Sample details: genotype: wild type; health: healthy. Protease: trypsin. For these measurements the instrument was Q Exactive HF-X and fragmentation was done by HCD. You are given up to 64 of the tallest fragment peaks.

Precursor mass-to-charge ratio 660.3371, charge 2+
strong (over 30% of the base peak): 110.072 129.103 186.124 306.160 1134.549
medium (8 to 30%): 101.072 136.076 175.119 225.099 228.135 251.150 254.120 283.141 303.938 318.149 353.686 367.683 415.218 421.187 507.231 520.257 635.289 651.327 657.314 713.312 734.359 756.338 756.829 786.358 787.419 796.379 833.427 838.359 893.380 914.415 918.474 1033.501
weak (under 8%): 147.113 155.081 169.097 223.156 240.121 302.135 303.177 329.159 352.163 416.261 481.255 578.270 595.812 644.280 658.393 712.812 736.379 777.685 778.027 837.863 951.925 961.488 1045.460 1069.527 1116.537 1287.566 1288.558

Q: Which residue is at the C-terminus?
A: The residue is arginine (R).

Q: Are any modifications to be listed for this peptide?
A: No modifications to list.

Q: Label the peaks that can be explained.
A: 175.119 = y1 | 303.177 = y2 | 416.261 = y3 | 658.393 = y5 | 918.474 = y7 | 1033.501 = y8 | 1134.549 = y9 | 186.124 = b2 | 1116.537 = y9-H2O | 169.097 = b2-NH3 | 651.327 = precursor-H2O^2+ | 101.072 = imm. Q

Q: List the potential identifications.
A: {"GKTDMEEIIQR": "firm"}

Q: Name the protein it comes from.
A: Polyadenylate-binding protein-interacting protein 1 (Paip1, Q8VE62), residues 259 to 269.